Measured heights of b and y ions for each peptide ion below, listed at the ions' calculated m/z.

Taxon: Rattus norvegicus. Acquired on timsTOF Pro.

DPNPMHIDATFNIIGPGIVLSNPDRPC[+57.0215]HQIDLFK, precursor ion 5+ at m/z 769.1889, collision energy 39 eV
327.130  302 b3
407.265  223 y3
460.700  51 b8++
496.219  256 b9++
522.292  256 y4
546.743  325 b10++
555.223  107 b5
579.292  460 y9++
620.277  418 b11++
635.376  404 y5
657.343  441 y10++
677.298  488 b12++
692.282  418 b6
733.840  395 b13++
763.383  622 y12++
763.435  93 y6
790.382  311 b14++
805.366  353 b7
818.893  260 b15++
820.404  242 y13++
863.920  999 y14++
920.393  474 b8
920.462  432 y15++
952.472  409 b18++
969.996  400 y16++
991.430  214 b9
1002.006  209 b19++
1026.538  330 y17++
1055.049  553 y18++
1092.478  223 b10
1103.576  102 y19++
1132.086  432 y20++
1188.628  149 y21++
1239.546  116 b11
1353.589  256 b12
1466.673  237 b13

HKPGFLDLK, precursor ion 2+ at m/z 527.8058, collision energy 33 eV
260.197  339 y2
266.161  328 b2
375.224  268 y3
488.308  313 y4
635.376  128 y5
680.388  328 b6
692.398  151 y6
789.451  999 y7
795.415  441 b7
908.499  211 b8
917.545  249 y8

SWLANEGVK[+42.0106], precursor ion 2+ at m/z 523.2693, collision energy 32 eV
274.119  302 b2
345.213  291 y3
387.203  390 b3
458.240  484 b4
474.256  411 y4
572.283  473 b5
588.299  999 y5
659.336  765 y6
772.420  395 y7

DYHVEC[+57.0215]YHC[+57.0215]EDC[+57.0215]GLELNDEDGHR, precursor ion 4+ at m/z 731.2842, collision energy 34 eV
369.199  999 y3
421.673  807 y7++
484.226  743 y4
515.225  346 b4
754.764  717 b11++
842.339  397 y7
863.290  794 b13++
955.423  666 y8
978.384  115 y16++
984.353  640 b15++

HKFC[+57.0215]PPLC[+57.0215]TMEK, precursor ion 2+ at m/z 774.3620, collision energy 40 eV
266.161  999 b2
407.196  812 y3
413.230  541 b3
508.244  437 y4
573.260  739 b4
668.274  572 y5
670.313  645 b5
767.366  94 b6
878.411  718 y7
880.450  94 b7
975.464  666 y8
1040.480  260 b8
1135.495  468 y9
1272.569  94 b10
1282.563  114 y10

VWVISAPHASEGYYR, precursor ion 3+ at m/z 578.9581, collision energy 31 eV
385.223  398 b3
491.723  511 y8++
540.249  909 y9++
558.267  346 y4
575.767  999 y10++
619.283  571 y11++
675.826  743 y12++
725.360  691 y13++
774.342  466 y6
845.379  75 y7
1079.490  158 y9
1237.560  451 y11

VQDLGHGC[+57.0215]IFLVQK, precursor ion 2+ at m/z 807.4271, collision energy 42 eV
228.134  616 b2
275.171  999 y2
343.161  896 b3
456.245  728 b4
487.324  476 y4
513.267  401 b5
634.392  205 y5
650.326  831 b6
867.378  187 b8
964.528  373 y8
980.462  821 b9
1101.587  579 y9
1127.530  103 b10
1158.609  607 y10
1240.614  224 b11
1339.683  84 b12

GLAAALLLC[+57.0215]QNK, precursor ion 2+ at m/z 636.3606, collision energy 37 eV
242.150  977 b3
261.156  503 y2
313.187  999 b4
384.224  525 b5
389.214  274 y3
497.308  503 b6
549.245  688 y4
610.392  370 b7
662.329  681 y5
723.476  289 b8
775.413  836 y6
883.507  644 b9
888.497  370 y7
959.534  207 y8
1030.571  429 y9
1101.609  562 y10

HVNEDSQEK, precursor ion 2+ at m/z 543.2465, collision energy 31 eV
491.246  264 y4
606.273  421 y5
849.358  225 y7
939.380  118 b8
948.427  999 y8

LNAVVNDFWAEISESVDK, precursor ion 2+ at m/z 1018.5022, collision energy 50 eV
299.171  604 b3
361.208  417 y3
398.240  758 b4
448.240  999 y4
497.308  516 b5
577.283  659 y5
664.315  549 y6
726.378  615 b7
777.399  241 y7
873.446  110 b8
906.441  801 y8
977.479  571 y9
1059.526  241 b9
1259.605  516 b11
1310.626  110 y11
1425.653  680 y12
1459.722  626 b13
1539.696  472 y13

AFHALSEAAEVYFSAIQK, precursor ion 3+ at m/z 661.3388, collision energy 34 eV
356.172  302 b3
388.255  177 y3
414.206  565 b8++
427.209  342 b4
428.732  500 y7++
459.293  999 y4
514.246  611 b10++
540.293  421 b5
546.325  440 y5
627.325  421 b6
693.393  631 y6
756.367  440 b7
827.405  335 b8
856.456  493 y7
898.442  283 b9
955.525  375 y8
1027.484  243 b10
1126.553  467 b11
1155.604  151 y10

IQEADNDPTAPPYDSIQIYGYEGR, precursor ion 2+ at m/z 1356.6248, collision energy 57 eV
361.183  104 y3
371.193  354 b3
581.268  427 y5
744.331  437 y6
786.326  999 b7
857.415  677 y7
883.379  614 b8
984.427  416 b9
985.474  947 y8
1055.464  531 b10
1463.680  281 y12
1657.786  645 y14

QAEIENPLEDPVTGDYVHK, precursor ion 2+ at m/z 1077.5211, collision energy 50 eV
442.230  859 b4
571.272  816 b5
685.315  788 b6
718.352  760 y6
1015.521  999 y9
1024.495  619 b9
1335.643  310 b12

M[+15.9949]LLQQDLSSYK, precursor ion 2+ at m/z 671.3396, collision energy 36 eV
261.127  633 b2
310.176  490 y2
374.211  616 b3
484.240  731 y4
502.269  696 b4
597.324  633 y5
712.351  392 y6
840.410  446 y7
968.468  999 y8
1081.552  464 y9
1195.566  366 b10